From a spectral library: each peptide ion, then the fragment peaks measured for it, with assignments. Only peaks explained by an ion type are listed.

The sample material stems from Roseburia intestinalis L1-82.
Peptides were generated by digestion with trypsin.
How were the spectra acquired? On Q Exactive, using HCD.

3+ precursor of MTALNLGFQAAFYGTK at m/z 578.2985
120.081 100 imm(F)
129.102 13 y1-H2O
130.086 4 y1-NH3
136.076 12 imm(Y)
147.113 8 y1
157.133 4 int(AL-CO)
173.092 4 int(TA)
185.128 4 int(AL)
200.139 7 int(LN-CO)
205.100 8 a2
215.085 8 b2-H2O
228.134 12 int(LN)
230.150 4 y2-H2O
233.095 6 b2
248.160 8 y2
276.134 8 a3
285.155 3 int(NLG)
286.122 12 b3-H2O
290.150 4 int(AAF)
299.171 8 int(ALN)
304.131 6 b3
305.182 20 y3
434.221 8 y8-H2O++
468.246 23 y4
514.231 3 b5-NH3
531.259 10 b5
615.313 18 y5
683.358 3 b7-H2O
684.334 8 b7-NH3
686.351 21 y6
701.365 6 b7
757.386 35 y7
868.420 11 y8-NH3
885.446 10 y8
1089.536 5 y10
Match probability: 99%

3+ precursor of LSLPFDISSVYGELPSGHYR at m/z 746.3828
173.128 9 a2
175.119 11 y1
183.113 9 b2-H2O
183.149 5 int(LP-CO)
187.071 6 int(GE)
201.123 25 b2
211.144 4 int(LP)
217.134 17 int(PF-CO)
221.092 5 int(YG)
229.118 7 int(DI)
245.128 10 int(PF)
296.197 13 b3-H2O
338.182 6 y2
350.135 9 int(YGE)
358.677 21 y6++
360.155 58 int(PFD)
415.219 4 y7++
445.245 11 int(SLPF)
473.239 15 int(LPFD)
532.264 7 y4
560.272 8 int(PFDIS)
602.269 3 y5-NH3
619.294 14 y5
699.322 4 y6-NH3
716.347 100 y6
829.431 18 y7
958.473 6 y8
962.466 4 y17++
1015.496 25 y9
1178.558 37 y10
1277.626 4 y11
1278.630 4 y11 isotope
1364.658 9 y12
1451.692 16 y13
Match probability: 99%